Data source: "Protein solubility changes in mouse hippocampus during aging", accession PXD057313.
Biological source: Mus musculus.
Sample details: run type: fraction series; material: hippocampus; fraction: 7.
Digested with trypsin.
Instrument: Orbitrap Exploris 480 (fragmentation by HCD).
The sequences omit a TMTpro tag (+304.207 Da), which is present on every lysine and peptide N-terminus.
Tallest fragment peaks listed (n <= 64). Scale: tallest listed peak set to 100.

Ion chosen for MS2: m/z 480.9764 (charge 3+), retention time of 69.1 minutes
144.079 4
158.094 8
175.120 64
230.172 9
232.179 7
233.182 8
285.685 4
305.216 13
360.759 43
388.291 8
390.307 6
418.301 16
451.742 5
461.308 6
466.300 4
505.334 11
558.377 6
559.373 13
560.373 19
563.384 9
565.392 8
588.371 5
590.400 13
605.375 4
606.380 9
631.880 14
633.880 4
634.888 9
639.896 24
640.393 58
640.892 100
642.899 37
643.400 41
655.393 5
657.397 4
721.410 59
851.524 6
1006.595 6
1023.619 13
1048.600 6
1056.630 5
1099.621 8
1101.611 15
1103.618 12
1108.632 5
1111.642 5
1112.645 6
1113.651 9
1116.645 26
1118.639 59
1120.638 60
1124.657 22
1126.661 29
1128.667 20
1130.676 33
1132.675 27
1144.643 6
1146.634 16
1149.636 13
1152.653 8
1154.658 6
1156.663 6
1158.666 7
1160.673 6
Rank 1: LSTDLKR
Estimated confidence: moderate, 75%
Next best: LSTDIKR (very low, 20%)
Mass alone cannot separate the I and L versions.
Neutral mass: 1439.907 Da
What each peak is (top candidate):
175.120 y1
360.759 y3 2+
1023.619 y6
418.301 b1
505.334 b2
606.380 b3
721.410 b4
158.094 y1-NH3
590.400 y2-NH3
1006.595 y6-NH3
588.371 b3-H2O
390.307 a1
305.216 whole tag